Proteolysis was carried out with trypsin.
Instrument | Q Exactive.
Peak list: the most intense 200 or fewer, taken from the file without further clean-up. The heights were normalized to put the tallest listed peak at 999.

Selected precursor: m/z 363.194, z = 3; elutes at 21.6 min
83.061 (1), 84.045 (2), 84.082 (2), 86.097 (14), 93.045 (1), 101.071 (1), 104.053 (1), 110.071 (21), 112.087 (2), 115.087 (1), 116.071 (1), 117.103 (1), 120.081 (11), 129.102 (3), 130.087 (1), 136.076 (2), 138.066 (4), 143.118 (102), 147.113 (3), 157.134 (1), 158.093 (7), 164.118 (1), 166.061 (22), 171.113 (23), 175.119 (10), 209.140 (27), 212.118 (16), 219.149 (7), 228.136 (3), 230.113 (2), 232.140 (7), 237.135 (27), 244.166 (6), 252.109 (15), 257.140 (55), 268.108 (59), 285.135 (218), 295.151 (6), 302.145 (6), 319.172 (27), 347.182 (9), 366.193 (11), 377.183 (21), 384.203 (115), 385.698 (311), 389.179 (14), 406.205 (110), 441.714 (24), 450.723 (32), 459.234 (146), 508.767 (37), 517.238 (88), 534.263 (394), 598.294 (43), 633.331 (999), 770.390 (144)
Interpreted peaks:
  175.119 y1 +R
  232.140 y2 +G
  319.172 y3 +S
  406.205 y4 +S
  534.263 y5 +Q
  633.331 y6 +V
  770.390 y7 +H
  385.698 y7(2+)
  459.234 y8(2+) +F
  508.767 y9(2+) +V
  171.113 b2 +AV
  158.093 y1-NH3
  302.145 y3-NH3
  389.179 y4-NH3
  517.238 y5-NH3
  377.183 y7-NH3(2+)
  450.723 y8-NH3(2+)
  143.118 a2
  209.140 internal HV-CO
  228.136 internal VQ
  237.135 internal HV
  257.140 internal FH-CO
  285.135 internal FH
  384.203 internal VFH
  84.045 imm. Q-NH3
  101.071 imm. Q
  110.071 imm. H
  112.087 imm. R-NH3
  120.081 imm. F
Shortlist:
* AVFHVQSSGR 0.99
Modifications: none | Molecular formula: C47H74N16O14 | Calculated mass: 1086.5570 Da | Intensity explained: 92% | Order taken from the database: none